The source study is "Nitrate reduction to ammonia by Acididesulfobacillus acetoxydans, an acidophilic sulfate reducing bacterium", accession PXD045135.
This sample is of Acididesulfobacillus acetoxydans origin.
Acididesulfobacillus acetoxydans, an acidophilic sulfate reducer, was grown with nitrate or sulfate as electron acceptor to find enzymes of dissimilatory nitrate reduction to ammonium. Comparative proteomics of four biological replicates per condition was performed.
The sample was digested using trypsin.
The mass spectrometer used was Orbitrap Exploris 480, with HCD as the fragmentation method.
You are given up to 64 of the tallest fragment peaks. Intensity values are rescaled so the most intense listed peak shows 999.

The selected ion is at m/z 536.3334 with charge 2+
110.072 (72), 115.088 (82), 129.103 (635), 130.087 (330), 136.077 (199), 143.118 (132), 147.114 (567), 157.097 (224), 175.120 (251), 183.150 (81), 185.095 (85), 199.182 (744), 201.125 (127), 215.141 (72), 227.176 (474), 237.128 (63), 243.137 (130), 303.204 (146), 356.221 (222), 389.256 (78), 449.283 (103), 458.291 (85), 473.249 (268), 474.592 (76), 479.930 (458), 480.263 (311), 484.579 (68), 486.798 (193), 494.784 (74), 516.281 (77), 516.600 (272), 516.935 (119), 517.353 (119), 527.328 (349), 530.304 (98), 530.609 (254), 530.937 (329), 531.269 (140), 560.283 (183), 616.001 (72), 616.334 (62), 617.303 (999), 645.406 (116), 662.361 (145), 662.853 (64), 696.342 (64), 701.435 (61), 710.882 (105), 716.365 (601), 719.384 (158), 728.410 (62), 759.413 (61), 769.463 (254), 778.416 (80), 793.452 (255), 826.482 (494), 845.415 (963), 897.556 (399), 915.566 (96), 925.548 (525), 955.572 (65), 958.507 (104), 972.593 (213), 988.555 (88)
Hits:
1. VGTIRIEGVK (99%)
Molecular formula: C47H86N14O14; Error: +6.9 ppm; Backbone bonds with an ion: 7 of 9; Observed mass: 1070.652 Da; Residues the ladder does not order: T3-I4, I6-E7
Fragment annotation:
| m/z | ion |
|---|---|
| 129.10 | a2 |
| 147.11 | y1 |
| 925.55 | b9 |
| 826.48 | b8 |
| 897.56 | y8-H2O |
| 527.33 | b5 |
| 130.09 | y1-NH3 |
| 769.46 | b7 |
| 157.10 | b2 |
| 972.59 | y9 |
| 486.80 | y9++ |
| 303.20 | y3 |
| 449.28 | y8-H2O++ |
| 915.57 | y8 |
| 458.29 | y8++ |
| 955.57 | y9-NH3 |
| 701.44 | y6 |